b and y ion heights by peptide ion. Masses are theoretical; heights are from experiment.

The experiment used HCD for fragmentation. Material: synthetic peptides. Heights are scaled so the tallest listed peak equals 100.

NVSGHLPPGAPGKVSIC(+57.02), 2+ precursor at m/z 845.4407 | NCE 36
179.048	25	y_1
214.119	6	b_2
495.231	80	b_5
541.787	7	y_11²⁺
608.315	67	b_6
699.878	6	b_15²⁺
760.402	39	y_7
888.461	7	y_9
930.479	25	b_10
985.514	23	y_10
1082.566	100	y_11

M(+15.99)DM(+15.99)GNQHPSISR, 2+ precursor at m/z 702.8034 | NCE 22
175.119	6	y_1
262.151	20	y_2
410.105	8	b_3
462.267	8	y_4
559.320	100	y_5
571.772	92	y_10²⁺
696.379	27	y_6
709.228	14	b_6
824.437	10	y_7
846.287	77	b_7
995.502	8	y_9
1143.456	12	b_10
1230.488	8	b_11

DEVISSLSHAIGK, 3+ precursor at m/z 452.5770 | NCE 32
147.113	12	y_1
204.134	21	y_2
245.077	100	b_2
263.161	2	y_5²⁺
306.677	4	y_6²⁺
317.218	5	y_3
344.145	16	b_3
363.219	8	y_7²⁺
388.255	10	y_4
406.735	19	y_8²⁺
450.251	47	y_9²⁺
506.793	18	y_10²⁺
525.314	12	y_5
556.327	2	y_11²⁺
612.346	35	y_6
725.430	15	y_7
812.462	24	y_8
899.495	64	y_9
1012.579	4	y_10